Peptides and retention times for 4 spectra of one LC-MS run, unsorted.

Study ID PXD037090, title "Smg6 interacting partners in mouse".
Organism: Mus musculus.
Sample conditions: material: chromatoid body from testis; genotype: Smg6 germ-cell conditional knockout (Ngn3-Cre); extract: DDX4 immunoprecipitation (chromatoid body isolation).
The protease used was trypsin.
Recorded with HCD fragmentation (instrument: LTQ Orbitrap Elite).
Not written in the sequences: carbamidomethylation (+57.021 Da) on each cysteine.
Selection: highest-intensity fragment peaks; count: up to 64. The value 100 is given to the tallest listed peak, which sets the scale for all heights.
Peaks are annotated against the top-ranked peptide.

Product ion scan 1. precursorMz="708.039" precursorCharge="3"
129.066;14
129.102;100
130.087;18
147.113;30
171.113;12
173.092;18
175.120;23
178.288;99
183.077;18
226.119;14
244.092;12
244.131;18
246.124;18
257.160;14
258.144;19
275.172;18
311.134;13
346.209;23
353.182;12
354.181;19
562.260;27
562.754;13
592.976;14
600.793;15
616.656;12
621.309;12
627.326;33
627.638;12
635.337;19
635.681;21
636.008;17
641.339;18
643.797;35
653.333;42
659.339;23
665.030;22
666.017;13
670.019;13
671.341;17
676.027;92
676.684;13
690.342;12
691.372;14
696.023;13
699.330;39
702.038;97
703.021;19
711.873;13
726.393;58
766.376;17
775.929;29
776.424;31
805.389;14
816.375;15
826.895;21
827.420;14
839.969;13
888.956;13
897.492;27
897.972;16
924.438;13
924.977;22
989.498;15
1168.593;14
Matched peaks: y1-H2O = 129.102, precursor-H2O+++ = 702.038, y13++ = 726.393, b6-H2O = 653.333, y14++ M+1 = 776.424, y1 = 147.113, y14++ = 775.929, y16++ = 897.492, y3 = 346.209, y18+++ = 665.030, y2-NH3 = 258.144, b2-H2O = 183.077, a2 = 173.092, y1-NH3 = 130.087, y2 = 275.172, y11++ = 641.339, b6 = 671.341, y10 = 1168.593, y2-H2O = 257.160, b3-H2O = 311.134, y15++ = 839.969, b13-NH3++ = 711.873, b16++ = 888.956
Plausible peptides:
* EAQDKVAVLSQNRAEHAQK (prob. 99%)
RT: 9.1 min

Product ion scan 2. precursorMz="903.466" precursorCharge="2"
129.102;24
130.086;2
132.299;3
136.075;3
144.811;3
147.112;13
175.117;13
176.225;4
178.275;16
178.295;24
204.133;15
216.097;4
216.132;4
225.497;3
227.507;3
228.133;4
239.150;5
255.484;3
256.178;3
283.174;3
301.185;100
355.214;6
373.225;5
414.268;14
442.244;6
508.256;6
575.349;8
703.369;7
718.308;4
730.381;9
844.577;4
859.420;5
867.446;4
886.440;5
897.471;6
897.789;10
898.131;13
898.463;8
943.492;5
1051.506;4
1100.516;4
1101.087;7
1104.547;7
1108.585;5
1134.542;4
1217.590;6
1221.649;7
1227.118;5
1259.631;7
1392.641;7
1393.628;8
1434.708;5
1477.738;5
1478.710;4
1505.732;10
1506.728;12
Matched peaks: y3 = 301.185, y1-H2O = 129.102, y2 = 204.133, y4 = 414.268, y1 = 147.112, b14 M+1 = 1506.728, b14 = 1505.732, b7 = 703.369, b13 = 1392.641, y12 = 1259.631, b3-H2O = 355.214, b4-H2O = 442.244, b3 = 373.225, a14 = 1477.738, internal-VQ = 228.133, y3-H2O = 283.174, y1-NH3 = 130.086
Plausible peptides:
* KMLSSGVCTSNVQLPGK (prob. 99%)
RT: 15.1 min

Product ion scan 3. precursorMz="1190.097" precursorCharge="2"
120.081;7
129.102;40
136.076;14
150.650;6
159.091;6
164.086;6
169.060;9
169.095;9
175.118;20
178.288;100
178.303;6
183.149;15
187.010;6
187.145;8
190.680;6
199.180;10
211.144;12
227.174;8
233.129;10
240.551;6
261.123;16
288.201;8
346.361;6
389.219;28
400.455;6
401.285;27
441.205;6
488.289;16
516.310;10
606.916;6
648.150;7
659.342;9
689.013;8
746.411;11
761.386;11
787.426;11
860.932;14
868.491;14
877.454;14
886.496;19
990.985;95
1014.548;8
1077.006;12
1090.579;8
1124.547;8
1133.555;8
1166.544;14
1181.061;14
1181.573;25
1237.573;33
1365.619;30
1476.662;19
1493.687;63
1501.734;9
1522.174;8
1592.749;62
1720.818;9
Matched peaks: y16++ = 990.985, y12 = 1493.687, y13 = 1592.749, y10 = 1237.573, y11 = 1365.619, internal-PYK = 389.219, y3 = 401.285, precursor-NH3++ = 1181.573, y1 = 175.118, y12-NH3 = 1476.662, b8 = 886.496, internal-PY = 261.123, y7 = 877.454, y9 = 1166.544, Y immonium = 136.076, b8-H2O = 868.491, y14++ = 860.932, y18++ = 1077.006, b7 = 787.426, y6 = 746.411, internal-PY-CO = 233.129, y4 = 516.310, a2 = 199.180, b6 = 659.342, y14 = 1720.818, b9 = 1014.548, y19-H2O++ = 1124.547, y2 = 288.201, y19++ = 1133.555, b2 = 227.174
Plausible peptides:
* IIGDPYKVQQACEMVMDILR (prob. 99%)
RT: 33.7 min

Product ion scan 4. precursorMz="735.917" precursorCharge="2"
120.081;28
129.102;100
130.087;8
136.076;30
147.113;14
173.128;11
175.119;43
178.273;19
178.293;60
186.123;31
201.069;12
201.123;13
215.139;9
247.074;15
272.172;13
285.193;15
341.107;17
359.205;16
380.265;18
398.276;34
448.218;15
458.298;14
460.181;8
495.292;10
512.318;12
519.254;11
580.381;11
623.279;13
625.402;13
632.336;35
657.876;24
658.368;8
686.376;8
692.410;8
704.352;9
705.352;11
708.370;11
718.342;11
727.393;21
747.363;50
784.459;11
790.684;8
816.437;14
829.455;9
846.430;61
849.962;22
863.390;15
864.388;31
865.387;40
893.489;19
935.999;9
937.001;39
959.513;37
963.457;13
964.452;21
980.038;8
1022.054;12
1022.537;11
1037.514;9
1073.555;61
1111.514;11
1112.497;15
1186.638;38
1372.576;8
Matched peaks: a2 = 129.102, y8 = 846.430, y10 = 1073.555, y7 = 747.363, y1 = 175.119, y11 = 1186.638, y9 = 959.513, y6 = 632.336, b4 = 398.276, internal-GK = 186.123, y12++ = 657.876, b4-H2O = 380.265, b3 = 285.193, y4 = 448.218, b6 = 625.402, b5 = 512.318, y5 = 519.254, b5-NH3 = 495.292, y13++ = 686.376
Plausible peptides:
* VGKLNLVDLAGSER (prob. 99%)
RT: 19.3 min